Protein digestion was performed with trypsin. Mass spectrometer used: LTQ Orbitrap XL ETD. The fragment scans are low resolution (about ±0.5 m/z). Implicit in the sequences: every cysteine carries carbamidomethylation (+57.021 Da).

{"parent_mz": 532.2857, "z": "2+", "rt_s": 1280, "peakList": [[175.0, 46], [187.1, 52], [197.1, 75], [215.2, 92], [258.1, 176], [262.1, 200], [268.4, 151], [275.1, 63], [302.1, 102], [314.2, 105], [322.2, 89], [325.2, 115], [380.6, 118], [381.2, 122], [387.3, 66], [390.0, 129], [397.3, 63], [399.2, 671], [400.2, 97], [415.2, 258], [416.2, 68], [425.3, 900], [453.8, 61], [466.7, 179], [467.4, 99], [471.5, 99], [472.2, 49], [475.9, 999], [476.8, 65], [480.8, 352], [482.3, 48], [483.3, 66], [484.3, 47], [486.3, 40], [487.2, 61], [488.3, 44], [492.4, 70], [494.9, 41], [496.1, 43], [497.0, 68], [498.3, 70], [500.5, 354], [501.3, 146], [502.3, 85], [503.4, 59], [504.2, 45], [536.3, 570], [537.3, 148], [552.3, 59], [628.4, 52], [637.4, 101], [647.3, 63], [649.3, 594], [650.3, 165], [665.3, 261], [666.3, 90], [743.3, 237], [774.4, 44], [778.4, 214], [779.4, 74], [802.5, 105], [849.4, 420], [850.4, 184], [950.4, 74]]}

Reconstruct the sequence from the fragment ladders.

Neutral mass 1062.557 Da (precursor m/z 532.2857, 2+).

y-ion series, C-terminus onward, starting at 19.018 (water plus a proton):
y1 175.0: +156.0 = R
y2 262.1: +87.1 = S
y3 399.2: +137.1 = H
y4 536.3: +137.1 = H
y5 649.3: +113.0 = L/I
y6 778.4: +129.1 = E
y7 849.4: +71.0 = A
y8 950.4: +101.0 = T
The last y ion falls 113.2 short of MH+, which corresponds to L/I

b ions, from the N-terminus, starting at a proton (1.007):
b2 215.2: +214.2 = a gap, perhaps D + V, or L/I + T
b4 415.2: +200.0 = a gap, perhaps A + E, or L/I + S, or T + V
b6 665.3: +250.1 = a gap, perhaps H + L/I, or S + Y
b7 802.5: +137.2 = H
Mass difference, last b ion to MH+ minus H2O: 243.1 = a gap, perhaps D + K/Q, or E + N, or G + W, or R + S

The sequence assigned to this spectrum is ITAEIHHSR, and its computed mass is 1062.557 Da. Note that the steps do not separate L from I.

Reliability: very high
Matched peaks: y1 175.0, y2 262.1, y3 399.2, y4 536.3, y5 649.3, y5^2 325.2, y6 778.4, y6^2 390.0, y7 849.4, y7^2 425.3, y8 950.4, y8^2 475.9, b2 215.2, b4 415.2, b6 665.3, b7 802.5, y3-H2O 381.2, b2-H2O 197.1, b4-H2O 397.3, b6-H2O 647.3, a2 187.1, a3 258.1, a4 387.3, a6 637.4, a7 774.4, y3 M+1 400.2, b4 M+1 416.2, y4 M+1 537.3, y5 M+1 650.3, b6 M+1 666.3, y6 M+1 779.4, y7 M+1 850.4